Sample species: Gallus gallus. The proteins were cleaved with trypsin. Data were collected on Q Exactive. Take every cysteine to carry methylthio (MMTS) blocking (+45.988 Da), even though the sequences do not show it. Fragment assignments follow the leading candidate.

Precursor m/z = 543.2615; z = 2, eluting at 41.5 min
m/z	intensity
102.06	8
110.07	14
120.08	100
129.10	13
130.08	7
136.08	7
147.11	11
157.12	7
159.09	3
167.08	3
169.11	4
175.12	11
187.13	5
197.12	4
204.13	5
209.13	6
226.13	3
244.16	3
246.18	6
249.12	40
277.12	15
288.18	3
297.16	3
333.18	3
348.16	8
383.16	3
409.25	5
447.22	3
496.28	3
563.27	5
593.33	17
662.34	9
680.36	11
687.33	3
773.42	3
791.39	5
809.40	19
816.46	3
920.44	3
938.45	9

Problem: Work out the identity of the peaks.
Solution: 147.11: y1 +K | 246.18: y2 +V | 409.25: y3 +Y | 496.28: y4 +S | 593.33: y5 +P | 680.36: y6 +S | 809.40: y7 +E | 938.45: y8 +E | 277.12: b2 +FE | 791.39: y7-18 | 920.44: y8-18 | 249.12: a2 | 348.16: internal PSY | 447.22: internal PSYV | 102.06: E immonium | 120.08: F immonium | 136.08: Y immonium

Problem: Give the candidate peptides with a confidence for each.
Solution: FEESPSYVK
Match confidence: 0.99
Next best: nothing close

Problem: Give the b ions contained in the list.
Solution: b2.